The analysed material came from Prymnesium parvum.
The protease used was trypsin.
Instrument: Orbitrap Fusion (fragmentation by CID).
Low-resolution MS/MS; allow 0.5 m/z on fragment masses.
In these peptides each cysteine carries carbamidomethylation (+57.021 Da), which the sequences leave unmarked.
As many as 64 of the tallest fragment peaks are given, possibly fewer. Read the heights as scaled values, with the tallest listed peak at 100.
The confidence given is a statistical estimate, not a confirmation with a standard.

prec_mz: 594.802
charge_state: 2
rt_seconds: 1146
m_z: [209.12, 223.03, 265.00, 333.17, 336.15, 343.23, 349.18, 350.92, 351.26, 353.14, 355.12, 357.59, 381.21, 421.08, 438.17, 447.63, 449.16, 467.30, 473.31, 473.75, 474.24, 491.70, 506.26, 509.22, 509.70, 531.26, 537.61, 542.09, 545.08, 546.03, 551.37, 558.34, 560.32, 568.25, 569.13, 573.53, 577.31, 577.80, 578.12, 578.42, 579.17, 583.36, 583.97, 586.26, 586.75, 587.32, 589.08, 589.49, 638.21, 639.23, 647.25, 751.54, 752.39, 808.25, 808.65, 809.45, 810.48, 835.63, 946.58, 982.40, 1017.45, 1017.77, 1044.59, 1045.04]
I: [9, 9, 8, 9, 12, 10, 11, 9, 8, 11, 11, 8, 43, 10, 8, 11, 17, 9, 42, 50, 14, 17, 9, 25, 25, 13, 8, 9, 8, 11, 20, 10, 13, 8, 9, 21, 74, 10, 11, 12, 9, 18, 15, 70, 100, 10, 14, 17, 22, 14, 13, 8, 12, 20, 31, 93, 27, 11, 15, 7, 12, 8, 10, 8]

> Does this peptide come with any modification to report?
No modifications to list.

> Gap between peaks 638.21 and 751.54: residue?
The step is 113.33; leucine or isoleucine (L/I) has residue mass 113.08 and matches it.

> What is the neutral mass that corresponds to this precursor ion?
1187.589 Da, from (m/z − 1.00728) × 2.

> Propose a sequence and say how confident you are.
* TAAHGITASTMK, probability 0.99

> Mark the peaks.
638.21 is y6+ | 751.54 is y7+ | 808.65 is y8+ | 473.31 is y9++ | 381.21 is b4+ | 438.17 is b5+ | 551.37 is b6+ | 449.16 is y4-NH3+ | 353.14 is a4+ | 586.26 is p-H2O++ | 586.75 is p-NH3++

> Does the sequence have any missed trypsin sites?
No missed sites.

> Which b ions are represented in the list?
b4, b5 and b6.

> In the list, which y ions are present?
y6, y7, y8 and y9.